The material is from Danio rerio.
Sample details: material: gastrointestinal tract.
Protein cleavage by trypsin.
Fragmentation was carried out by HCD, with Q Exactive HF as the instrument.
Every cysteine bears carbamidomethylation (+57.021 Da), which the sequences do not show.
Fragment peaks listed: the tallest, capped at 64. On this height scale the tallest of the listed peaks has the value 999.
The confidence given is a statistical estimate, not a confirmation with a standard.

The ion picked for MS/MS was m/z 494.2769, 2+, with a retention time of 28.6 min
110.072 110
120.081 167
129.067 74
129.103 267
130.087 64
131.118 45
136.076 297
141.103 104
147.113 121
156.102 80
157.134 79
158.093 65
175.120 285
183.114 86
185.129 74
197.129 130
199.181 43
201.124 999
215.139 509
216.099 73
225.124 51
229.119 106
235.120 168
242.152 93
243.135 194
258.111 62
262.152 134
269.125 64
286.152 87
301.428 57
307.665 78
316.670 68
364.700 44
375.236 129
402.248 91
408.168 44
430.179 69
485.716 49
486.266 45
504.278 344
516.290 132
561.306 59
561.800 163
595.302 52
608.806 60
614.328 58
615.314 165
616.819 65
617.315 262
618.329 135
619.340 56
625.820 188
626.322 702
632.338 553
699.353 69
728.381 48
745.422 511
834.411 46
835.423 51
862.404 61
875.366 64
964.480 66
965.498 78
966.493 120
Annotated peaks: y1-17 at 158.093, y1 at 175.120, a2 at 215.139, b2-18 at 225.124, b2 at 243.135, y2 at 262.152, y5-18^2+ at 307.665, y5^2+ at 316.670, y6-17^2+ at 364.700, y3 at 375.236, y4-18 at 486.266, y4 at 504.278, y5-18 at 614.328, y5-17 at 615.314, y5 at 632.338, y6 at 745.422
Leading candidate: EIIQEISR, 98%
Molecular formula: C42H74N12O15
Explained intensity: 34%
Backbone bonds with an ion: 6 of 7
Precursor neutral mass: 986.539 Da
Order not shown by the fragments: E1-I2